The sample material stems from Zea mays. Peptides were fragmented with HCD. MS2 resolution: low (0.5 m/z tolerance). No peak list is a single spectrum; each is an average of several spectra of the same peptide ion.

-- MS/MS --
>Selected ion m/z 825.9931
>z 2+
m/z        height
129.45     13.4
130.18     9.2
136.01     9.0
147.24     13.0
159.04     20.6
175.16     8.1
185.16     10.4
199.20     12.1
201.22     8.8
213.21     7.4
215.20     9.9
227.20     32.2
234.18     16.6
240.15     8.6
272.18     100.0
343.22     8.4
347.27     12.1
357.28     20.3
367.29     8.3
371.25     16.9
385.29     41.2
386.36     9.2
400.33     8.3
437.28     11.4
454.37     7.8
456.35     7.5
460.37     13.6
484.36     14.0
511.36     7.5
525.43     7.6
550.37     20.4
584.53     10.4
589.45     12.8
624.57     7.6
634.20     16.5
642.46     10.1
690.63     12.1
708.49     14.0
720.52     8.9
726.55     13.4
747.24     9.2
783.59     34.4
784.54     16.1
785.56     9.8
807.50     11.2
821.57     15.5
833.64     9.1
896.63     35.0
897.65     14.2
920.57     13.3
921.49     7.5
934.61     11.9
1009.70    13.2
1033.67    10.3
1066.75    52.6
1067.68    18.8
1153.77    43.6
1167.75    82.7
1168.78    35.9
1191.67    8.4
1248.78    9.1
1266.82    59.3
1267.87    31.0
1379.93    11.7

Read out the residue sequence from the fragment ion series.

The precursor is at m/z 825.9931, its charge is 2+, and its neutral mass is 1649.972 Da.

Beginning at water plus a proton (19.018), read the y ions from the C-terminus:
y1 147.24: +128.22 = K/Q
y2 234.18: +86.94 = S
y3 347.27: +113.09 = L/I
y4 460.37: +113.10 = L/I
y5 589.45: +129.08 = E
y6 726.55: +137.10 = H
y7 783.59: +57.04 = G
y8 896.63: +113.04 = L/I
y9 1009.70: +113.07 = L/I
y10 1066.75: +57.05 = G
y11 1167.75: +101.00 = T
y12 1266.82: +99.07 = V
y13 1379.93: +113.11 = L/I
Taking the last y ion from MH+ leaves 271.05 = maybe D + R; order not shown

b series read N-terminus first; origin at a proton (1.007):
b2 159.04: +158.03 = maybe A + S, or G + T; order not shown
b3 272.18: +113.14 = L/I
b4 385.29: +113.11 = L/I
b5 484.36: +99.07 = V
b7 642.46: +158.10 = maybe A + S, or G + T; order not shown
b(n) 1191.67: +549.21 = an unresolved gap

Together the steps give <158.03>LLVTGLLGHELLS(K/Q), with each open stretch written as its mass. Each L may be isoleucine.

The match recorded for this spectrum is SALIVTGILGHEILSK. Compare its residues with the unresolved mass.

158.03: SA, 158.069 by calculation
Peptide mass: 1649.972 Da (calculated).

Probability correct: 0.99
Annotation:
130.18,y1-NH3
147.24,y1
159.04,b2
234.18,y2
272.18,b3
347.27,y3
357.28,a4
367.29,b4-H2O
385.29,b4
386.36,b4 13C
456.35,a5
460.37,y4
484.36,b5
584.53,y11++
589.45,y5
624.57,b7-H2O
634.20,y12++
642.46,b7
690.63,y13++
708.49,y6-H2O
726.55,y6
747.24,y14++
783.59,y7
784.54,y7 13C
896.63,y8
897.65,y8 13C
1009.70,y9
1066.75,y10
1067.68,y10 13C
1167.75,y11
1168.78,y11 13C
1191.67,b12
1248.78,y12-H2O
1266.82,y12
1267.87,y12 13C
1379.93,y13